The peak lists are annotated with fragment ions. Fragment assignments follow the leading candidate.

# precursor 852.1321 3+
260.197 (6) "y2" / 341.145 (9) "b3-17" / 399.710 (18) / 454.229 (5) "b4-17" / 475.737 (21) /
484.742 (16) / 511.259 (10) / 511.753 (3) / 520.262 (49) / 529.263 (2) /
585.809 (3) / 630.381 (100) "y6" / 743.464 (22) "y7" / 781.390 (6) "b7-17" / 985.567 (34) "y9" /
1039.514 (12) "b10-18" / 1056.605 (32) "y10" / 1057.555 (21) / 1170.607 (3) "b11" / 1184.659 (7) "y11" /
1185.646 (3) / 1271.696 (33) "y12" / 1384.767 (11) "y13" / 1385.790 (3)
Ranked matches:
1. QQTLQQASTAILSQANQLPSSVLK, probability 0.90
Explained intensity: 66% | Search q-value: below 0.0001 | Protein: Flagellin (fliC, Q88ES5) | Protein positions: 661-684 | Precursor neutral mass: 2553.374 Da | Residues whose order the peaks leave open: Q1-I11, N16-Q17, P19-V22, L23-K24

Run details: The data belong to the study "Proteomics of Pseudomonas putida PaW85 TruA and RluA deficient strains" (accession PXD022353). The origin of the sample is Pseudomonas putida KT2440. Experimental condition: strain: PaW85 (KT2440 isogenic); material: whole cells; genotype: wild type; medium: M9 glucose + casamino acids; time: mid-log phase. Protease for the digest: trypsin. The instrument used was LTQ Orbitrap XL.